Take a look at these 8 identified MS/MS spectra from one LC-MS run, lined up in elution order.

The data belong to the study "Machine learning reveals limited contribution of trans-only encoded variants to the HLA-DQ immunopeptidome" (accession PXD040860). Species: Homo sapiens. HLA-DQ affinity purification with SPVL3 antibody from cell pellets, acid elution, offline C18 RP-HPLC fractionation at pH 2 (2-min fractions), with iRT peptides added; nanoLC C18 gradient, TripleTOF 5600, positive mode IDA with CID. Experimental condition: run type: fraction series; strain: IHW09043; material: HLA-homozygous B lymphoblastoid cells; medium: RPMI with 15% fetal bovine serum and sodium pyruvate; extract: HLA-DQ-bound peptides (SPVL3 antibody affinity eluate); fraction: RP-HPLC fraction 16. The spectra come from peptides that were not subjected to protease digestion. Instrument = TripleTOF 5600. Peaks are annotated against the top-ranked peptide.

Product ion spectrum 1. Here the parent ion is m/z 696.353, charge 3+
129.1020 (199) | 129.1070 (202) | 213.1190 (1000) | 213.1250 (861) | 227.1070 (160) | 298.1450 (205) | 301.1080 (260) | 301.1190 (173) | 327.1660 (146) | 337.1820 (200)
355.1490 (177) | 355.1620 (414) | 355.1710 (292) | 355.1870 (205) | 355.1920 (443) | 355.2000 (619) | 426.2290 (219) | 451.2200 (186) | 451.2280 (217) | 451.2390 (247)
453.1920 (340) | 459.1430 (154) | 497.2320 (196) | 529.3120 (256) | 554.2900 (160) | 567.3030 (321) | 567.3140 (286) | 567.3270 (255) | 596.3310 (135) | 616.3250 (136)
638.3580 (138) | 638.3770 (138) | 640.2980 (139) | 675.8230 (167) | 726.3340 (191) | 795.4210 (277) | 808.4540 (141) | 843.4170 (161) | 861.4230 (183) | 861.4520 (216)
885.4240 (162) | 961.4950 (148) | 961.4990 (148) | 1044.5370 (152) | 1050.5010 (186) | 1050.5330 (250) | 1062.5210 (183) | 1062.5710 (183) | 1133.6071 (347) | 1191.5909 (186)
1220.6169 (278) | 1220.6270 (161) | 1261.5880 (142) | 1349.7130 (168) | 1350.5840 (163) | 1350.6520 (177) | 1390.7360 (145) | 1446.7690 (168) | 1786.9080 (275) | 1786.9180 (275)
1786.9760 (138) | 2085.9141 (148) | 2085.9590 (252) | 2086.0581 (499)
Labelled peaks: y2 = 213.1250; y5 = 567.3140; y6 = 638.3580; y8 = 808.4540; y17 = 1786.9180; b4 = 301.1190; b8 = 726.3340; b13++ = 640.2980; b14 = 1350.6520; b14++ = 675.8230; y9-H2O = 861.4520; y17-NH3++ = 885.4240; b11-NH3 = 1062.5210; b13-H2O = 1261.5880; int APE = 298.1450; int PQE = 355.1620; int PEK = 355.2000; int PQEAA = 497.2320; int PQEAK = 554.2900
Leading candidate: AGGDPQEAKPQEAAVAPEKPP
Confidence in the match: fairly confident, 90%
Calculated mass: 2086.0331 Da; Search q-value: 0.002; Measured neutral mass: 2086.037 Da; Order not fixed by the main ion series: A1-D4, P5-A8, K9-A13, P17-K19

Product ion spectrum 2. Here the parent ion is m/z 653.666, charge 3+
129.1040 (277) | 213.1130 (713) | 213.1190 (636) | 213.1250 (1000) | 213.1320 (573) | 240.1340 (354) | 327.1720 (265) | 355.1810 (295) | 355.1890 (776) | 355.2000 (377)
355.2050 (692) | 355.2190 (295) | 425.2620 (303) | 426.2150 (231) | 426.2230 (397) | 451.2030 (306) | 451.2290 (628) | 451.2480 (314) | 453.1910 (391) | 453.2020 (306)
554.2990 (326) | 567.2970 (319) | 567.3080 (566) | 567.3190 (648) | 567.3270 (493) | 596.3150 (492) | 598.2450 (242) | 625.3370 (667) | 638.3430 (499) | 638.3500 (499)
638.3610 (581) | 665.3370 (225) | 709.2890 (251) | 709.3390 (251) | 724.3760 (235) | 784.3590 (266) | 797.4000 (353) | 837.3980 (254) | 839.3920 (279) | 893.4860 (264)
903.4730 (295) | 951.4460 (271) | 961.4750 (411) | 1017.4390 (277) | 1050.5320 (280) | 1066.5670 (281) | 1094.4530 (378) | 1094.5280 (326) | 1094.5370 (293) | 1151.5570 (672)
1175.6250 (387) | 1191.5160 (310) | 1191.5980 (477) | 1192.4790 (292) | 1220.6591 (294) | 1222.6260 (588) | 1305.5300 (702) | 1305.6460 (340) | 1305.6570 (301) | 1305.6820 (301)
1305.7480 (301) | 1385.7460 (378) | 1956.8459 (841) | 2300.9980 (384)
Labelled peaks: y2 = 213.1250; y5 = 567.3190; y6 = 638.3500; y17+++ = 596.3150; b6 = 598.2450; b9 = 951.4460; b11 = 1151.5570; b7-NH3 = 709.3390
Leading candidate: GDPQEAKPQEAAVAPEKPP
Confidence in the match: fairly confident, 90%
Calculated mass: 1957.9745 Da; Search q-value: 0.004; Measured neutral mass: 1957.976 Da; Order not fixed by the main ion series: G1-D2, P3-A6, K7-Q9, E10-A11, A12-V13, P15-K17

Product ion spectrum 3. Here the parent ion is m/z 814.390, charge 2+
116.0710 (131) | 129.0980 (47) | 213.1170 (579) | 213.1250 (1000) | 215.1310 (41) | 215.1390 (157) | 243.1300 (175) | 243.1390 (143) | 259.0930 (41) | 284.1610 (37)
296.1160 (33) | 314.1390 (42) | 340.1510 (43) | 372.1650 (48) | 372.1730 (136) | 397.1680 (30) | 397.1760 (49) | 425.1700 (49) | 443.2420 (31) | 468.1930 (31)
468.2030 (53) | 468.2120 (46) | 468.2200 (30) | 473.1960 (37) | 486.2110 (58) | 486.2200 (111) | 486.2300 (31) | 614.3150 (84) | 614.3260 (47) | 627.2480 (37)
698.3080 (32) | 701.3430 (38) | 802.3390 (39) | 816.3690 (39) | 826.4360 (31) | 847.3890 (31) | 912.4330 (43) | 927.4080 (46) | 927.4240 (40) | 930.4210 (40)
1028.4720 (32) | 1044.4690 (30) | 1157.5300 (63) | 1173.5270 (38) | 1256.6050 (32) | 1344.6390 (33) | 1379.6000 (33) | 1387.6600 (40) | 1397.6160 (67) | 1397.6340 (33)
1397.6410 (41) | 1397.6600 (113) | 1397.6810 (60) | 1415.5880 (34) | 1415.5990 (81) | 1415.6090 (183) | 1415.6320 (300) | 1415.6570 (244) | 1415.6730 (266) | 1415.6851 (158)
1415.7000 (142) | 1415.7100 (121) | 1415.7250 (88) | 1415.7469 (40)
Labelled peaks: y1 = 116.0710; y2 = 213.1250; y3 = 284.1610; y7 = 698.3080; y8 = 826.4360; y10 = 1028.4720; y11 = 1157.5300; y12 = 1256.6050; b2 = 243.1300; b3 = 372.1730; b7 = 802.3390; b8 = 930.4210; b12 = 1344.6390; b13 = 1415.6570; b8-H2O = 912.4330; b13-H2O = 1397.6410; a2 = 215.1390; a13 = 1387.6600; int PDT = 314.1390; int PDTTA = 486.2200
Leading candidate: IEEVEDSKPDTTAPP
Confidence in the match: confident, 99%
Calculated mass: 1626.7625 Da; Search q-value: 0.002; Measured neutral mass: 1626.765 Da; Order not fixed by the main ion series: I1-E2, D6-S7, P9-T12

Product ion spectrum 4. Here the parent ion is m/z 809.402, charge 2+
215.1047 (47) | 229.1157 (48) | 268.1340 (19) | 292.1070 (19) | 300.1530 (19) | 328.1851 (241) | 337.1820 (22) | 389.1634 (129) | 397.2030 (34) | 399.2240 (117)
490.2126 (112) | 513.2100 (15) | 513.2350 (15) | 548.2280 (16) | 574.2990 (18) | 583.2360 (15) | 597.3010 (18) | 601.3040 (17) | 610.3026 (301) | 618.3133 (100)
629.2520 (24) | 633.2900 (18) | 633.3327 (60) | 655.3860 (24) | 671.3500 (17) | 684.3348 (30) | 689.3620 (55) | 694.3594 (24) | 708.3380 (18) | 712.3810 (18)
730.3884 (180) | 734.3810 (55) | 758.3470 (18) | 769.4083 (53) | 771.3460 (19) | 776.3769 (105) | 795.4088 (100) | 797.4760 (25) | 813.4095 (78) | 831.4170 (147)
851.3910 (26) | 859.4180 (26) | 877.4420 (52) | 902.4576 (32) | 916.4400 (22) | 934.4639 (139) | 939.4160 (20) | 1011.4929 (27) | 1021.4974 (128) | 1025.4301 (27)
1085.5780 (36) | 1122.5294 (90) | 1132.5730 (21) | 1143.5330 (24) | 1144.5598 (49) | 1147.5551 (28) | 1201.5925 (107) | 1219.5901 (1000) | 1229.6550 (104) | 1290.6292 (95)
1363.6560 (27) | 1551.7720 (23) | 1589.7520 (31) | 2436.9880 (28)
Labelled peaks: y3 = 292.1070; y4 = 389.1634; y5 = 490.2126; y6 = 618.3133; y7 = 689.3620; y8 = 776.3769; y9 = 877.4420; y10 = 934.4639; y11 = 1021.4974; y12 = 1122.5294; y13 = 1219.5901; y13++ = 610.3026; y14 = 1290.6292; b2 = 215.1047; b3 = 328.1851; b4 = 399.2240; b6 = 597.3010; b7 = 684.3348; b13 = 1229.6550; y6-NH3 = 601.3040; y7-H2O = 671.3500; y8-H2O = 758.3470; y9-H2O = 859.4180; y10-H2O = 916.4400; y13-H2O = 1201.5925; int DL = 229.1157; int DLA = 300.1530
Leading candidate: VDLAPTSGTSAKTPSEG
Confidence in the match: confident, 99%
Calculated mass: 1616.7893 Da; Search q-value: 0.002; Measured neutral mass: 1616.789 Da; Order not fixed by the main ion series: V1-D2, S15-G17

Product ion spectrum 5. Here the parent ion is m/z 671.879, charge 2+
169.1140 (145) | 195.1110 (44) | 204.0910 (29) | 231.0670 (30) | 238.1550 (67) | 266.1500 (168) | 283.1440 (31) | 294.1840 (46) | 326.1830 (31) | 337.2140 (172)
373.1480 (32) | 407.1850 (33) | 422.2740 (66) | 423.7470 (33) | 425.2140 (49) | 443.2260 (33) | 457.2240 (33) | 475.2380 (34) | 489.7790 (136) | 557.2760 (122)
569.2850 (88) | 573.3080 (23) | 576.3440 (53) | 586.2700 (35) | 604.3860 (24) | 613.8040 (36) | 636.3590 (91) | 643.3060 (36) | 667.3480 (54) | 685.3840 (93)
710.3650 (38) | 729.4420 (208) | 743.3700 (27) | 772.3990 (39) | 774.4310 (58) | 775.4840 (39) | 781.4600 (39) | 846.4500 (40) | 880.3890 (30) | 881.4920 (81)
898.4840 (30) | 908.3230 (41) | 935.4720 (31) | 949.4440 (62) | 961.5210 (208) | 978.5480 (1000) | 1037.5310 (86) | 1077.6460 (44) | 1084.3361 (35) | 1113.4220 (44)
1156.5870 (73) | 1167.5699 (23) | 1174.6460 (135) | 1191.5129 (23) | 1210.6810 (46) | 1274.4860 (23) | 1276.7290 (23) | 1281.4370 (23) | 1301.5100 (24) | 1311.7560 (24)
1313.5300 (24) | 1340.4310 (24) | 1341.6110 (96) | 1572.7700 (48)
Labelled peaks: y2 = 204.0910; y7 = 557.2760; y8 = 685.3840; y10 = 881.4920; y11 = 978.5480; y11++ = 489.7790; y12 = 1077.6460; y13 = 1174.6460; y14++ = 636.3590; b3 = 266.1500; b14 = 1210.6810; y11-NH3 = 961.5210; a3 = 238.1550; int PP = 195.1110; int PGAG = 283.1440; int PPV = 294.1840; int PPVK = 422.2740; int PGAGAA = 425.2140
Leading candidate: APPVPPVKPGAGAAN
Confidence in the match: confident, 99%
Calculated mass: 1341.7405 Da; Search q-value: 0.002; Measured neutral mass: 1341.743 Da; Order not fixed by the main ion series: P6-V7, P9-A13

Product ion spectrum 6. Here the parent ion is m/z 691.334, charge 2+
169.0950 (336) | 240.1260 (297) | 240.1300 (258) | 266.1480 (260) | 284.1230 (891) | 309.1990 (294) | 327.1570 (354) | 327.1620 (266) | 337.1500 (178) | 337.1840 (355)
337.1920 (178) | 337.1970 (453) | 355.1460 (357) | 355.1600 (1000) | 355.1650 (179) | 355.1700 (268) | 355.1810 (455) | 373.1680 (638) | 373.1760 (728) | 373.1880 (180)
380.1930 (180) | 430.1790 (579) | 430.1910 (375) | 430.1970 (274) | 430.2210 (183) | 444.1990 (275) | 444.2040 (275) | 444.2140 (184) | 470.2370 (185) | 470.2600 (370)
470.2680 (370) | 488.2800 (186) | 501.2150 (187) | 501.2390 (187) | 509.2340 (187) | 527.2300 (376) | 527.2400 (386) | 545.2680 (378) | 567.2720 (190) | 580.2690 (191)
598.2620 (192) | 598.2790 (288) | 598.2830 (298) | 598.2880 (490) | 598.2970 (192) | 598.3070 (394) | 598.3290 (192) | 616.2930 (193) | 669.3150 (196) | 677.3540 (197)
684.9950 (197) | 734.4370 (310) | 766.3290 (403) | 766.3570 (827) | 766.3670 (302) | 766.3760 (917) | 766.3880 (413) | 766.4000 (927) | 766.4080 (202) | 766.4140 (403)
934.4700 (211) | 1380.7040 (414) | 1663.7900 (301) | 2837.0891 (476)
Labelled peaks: y5 = 430.1910; y6 = 501.2390; y8 = 669.3150; y9 = 766.3760; b4 = 373.1680; b5 = 444.2040; b6 = 545.2680; b7 = 616.2930; b3-H2O = 284.1230; b4-H2O = 355.1600; b6-H2O = 527.2400; b7-H2O = 598.2830; b11-H2O = 934.4700; int PAA = 240.1300; int APP = 266.1480; int APPA = 337.1840
Leading candidate: (ac)-SATAATAPPAAPAGEG
Confidence in the match: fairly confident, 90%
Calculated mass: 1380.6521 Da; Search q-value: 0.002; Measured neutral mass: 1380.653 Da; Order not fixed by the main ion series: S1-A4, P9-A10, P12-G16

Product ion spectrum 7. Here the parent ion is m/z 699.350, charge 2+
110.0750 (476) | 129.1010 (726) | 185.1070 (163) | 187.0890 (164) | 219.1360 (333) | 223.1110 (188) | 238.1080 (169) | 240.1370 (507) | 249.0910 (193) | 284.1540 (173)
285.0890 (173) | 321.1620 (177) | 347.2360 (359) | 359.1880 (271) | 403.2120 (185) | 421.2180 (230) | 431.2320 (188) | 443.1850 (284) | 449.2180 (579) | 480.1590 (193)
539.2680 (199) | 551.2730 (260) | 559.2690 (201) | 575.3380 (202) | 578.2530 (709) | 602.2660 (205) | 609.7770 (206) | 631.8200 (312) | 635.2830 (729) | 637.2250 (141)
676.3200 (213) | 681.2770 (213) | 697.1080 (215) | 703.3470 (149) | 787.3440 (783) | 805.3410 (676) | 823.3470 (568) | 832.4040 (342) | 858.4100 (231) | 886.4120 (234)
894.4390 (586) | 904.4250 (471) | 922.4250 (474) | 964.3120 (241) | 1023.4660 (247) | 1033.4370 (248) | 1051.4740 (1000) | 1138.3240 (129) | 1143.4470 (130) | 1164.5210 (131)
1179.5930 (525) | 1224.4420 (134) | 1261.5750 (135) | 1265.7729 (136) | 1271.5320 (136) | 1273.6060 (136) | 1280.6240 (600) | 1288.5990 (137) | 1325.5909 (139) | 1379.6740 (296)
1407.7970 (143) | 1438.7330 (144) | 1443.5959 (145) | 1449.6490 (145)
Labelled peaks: y2 = 219.1360; y3 = 347.2360; y5 = 575.3380; b4 = 449.2180; b5 = 578.2530; b6 = 635.2830; b8 = 823.3470; b9 = 922.4250; b10 = 1051.4740; b11 = 1179.5930; b12 = 1280.6240; b8-H2O = 805.3410; b9-H2O = 904.4250; b10-H2O = 1033.4370; b12-H2O++ = 631.8200; a3 = 284.1540; a4 = 421.2180; a9 = 894.4390; H immonium = 110.0750
Leading candidate: (pyro)-QVTHEGSTVEKTV
Confidence in the match: confident, 99%
Calculated mass: 1396.6834 Da; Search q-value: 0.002; Measured neutral mass: 1396.685 Da; Order not fixed by the main ion series: Q1-H4, S7-T8

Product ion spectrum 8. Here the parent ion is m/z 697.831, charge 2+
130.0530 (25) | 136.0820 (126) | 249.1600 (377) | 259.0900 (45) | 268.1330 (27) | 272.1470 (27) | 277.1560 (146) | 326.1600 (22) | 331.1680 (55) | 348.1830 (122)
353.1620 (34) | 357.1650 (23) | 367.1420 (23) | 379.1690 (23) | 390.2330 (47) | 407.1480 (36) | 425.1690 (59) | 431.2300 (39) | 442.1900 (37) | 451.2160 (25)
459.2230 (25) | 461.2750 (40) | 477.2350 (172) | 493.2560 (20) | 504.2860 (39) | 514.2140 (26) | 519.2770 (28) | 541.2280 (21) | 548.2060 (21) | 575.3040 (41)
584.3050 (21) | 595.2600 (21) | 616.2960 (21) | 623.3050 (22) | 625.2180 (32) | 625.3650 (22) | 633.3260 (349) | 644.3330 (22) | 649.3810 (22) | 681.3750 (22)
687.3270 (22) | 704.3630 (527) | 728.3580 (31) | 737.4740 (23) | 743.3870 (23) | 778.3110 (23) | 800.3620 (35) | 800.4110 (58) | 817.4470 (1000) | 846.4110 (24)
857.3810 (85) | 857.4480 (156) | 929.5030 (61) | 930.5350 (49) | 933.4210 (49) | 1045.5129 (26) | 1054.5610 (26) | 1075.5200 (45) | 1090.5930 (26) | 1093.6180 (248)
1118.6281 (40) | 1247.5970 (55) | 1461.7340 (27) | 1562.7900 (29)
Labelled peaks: y7 = 743.3870; y8 = 800.4110; y9 = 857.3810; b4 = 425.1690; b6 = 595.2600; b13 = 1247.5970; y1-H2O = 130.0530; y2-H2O = 259.0900; y10-NH3++ = 477.2350; y13-H2O++ = 633.3260; b4-H2O = 407.1480
Leading candidate: (pyro)-QDPTLGGPARAAEE
Confidence in the match: fairly confident, 90%
Calculated mass: 1393.6474 Da; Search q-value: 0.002; Measured neutral mass: 1393.647 Da; Order not fixed by the main ion series: Q1-T4, P8-E13